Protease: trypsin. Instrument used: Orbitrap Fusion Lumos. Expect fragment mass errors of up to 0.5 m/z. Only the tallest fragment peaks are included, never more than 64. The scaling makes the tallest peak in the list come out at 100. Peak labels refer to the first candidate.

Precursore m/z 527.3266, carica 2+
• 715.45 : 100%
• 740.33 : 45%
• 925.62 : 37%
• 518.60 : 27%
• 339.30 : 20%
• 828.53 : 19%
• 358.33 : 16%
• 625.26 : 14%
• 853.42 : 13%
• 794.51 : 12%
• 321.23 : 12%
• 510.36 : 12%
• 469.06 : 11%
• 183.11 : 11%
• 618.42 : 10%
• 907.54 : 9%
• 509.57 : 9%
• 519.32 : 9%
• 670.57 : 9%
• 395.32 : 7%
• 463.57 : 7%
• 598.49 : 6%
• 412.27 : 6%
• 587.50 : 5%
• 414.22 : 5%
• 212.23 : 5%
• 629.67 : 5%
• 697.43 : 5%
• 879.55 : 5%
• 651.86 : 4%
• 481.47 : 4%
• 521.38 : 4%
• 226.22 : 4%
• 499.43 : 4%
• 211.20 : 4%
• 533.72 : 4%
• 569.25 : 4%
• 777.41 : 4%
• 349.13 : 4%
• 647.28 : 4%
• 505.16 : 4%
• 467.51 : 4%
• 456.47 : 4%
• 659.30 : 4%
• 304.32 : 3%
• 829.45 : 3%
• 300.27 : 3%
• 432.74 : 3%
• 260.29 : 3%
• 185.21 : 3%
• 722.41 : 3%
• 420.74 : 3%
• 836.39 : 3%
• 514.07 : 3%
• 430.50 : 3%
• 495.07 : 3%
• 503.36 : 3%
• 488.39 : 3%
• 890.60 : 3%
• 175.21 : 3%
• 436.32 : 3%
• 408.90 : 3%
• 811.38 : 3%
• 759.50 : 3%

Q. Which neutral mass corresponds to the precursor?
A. With 1.00728 as the proton mass, (m/z − 1.00728) × 2 = 1052.639 Da.

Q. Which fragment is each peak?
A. y2 +LK at 260.29, y5 +GGF at 521.38, y6 +P at 618.42, y7 +P at 715.45, y7^2+ at 358.33, y8 +I at 828.53, y9 +P at 925.62, b2 +KP at 226.22, b3 +I at 339.30, b4 +P at 436.32, b8 at 794.51, b9 +L at 907.54, y5-H2O at 503.36, y7-H2O at 697.43, b3-H2O at 321.23, b8-NH3 at 777.41, b9-NH3 at 890.60, a9 at 879.55, parent-H2O^2+ at 518.60, y8 isotope at 829.45

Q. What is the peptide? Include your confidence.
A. {"KPIPPGGFLK": 0.99}

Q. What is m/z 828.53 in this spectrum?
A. m/z 828.53 is due to y8, that is, the last 8 residues (IPPGGFLK), charge 1+.

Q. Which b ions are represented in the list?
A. b2, b3, b4, b8 and b9.